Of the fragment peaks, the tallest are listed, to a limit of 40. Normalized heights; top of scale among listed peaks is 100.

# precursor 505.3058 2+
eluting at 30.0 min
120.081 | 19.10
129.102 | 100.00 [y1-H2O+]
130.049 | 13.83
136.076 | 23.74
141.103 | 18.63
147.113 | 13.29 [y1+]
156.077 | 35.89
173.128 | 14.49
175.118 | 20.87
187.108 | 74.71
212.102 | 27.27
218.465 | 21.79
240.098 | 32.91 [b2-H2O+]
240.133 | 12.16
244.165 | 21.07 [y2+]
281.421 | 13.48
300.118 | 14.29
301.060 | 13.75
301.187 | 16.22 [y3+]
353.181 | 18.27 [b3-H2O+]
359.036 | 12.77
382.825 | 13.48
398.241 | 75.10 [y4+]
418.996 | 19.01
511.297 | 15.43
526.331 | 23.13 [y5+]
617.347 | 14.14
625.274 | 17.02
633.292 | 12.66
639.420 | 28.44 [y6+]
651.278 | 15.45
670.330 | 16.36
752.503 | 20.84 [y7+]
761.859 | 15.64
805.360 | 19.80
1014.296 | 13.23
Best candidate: QEIIKPGPK
Estimated probability: 50%
Other possibilities: QEILKPGPK [50%]
Observed mass: 1008.597 Da

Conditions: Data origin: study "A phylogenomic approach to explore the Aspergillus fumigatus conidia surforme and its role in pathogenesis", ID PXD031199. Sample conditions: material: conidial surface peptides (trypsin shaving); medium: potato dextrose agar. Digestion enzyme: trypsin. Analysis was carried out on Q Exactive HF.